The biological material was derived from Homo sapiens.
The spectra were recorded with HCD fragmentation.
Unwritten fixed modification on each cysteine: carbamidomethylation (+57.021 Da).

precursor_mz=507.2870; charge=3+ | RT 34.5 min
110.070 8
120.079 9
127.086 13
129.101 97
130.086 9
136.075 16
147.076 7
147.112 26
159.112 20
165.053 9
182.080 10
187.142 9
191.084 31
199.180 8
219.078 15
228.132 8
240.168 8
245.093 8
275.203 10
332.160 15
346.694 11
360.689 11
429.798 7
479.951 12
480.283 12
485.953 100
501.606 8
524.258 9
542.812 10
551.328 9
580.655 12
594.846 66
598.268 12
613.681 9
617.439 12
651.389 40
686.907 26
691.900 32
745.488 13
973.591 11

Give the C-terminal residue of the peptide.
Lysine, written K.

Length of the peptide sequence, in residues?
The peptide is 13 residues long.

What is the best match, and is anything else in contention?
{"M[+15.9949]ALSQDIQKTIKK": "99%"}

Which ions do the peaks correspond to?
precursor-CH4SO^3 = 485.953, y1-H2O = 129.101, y10^2 = 594.846, y11^2 = 651.389, a2 = 191.084, y12^2 = 686.907, y1 = 147.112, b2 = 219.078, b3 = 332.160, y6 = 745.488, y5 = 617.439, y8 = 973.591, y9-NH3^2 = 542.812, y2 = 275.203, y9^2 = 551.328, y1-NH3 = 130.086, precursor-NH3^3 = 501.606, y7^2 = 429.798

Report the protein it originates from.
Caprin-1 (CAPRIN1, Q14444), residues 117 to 129.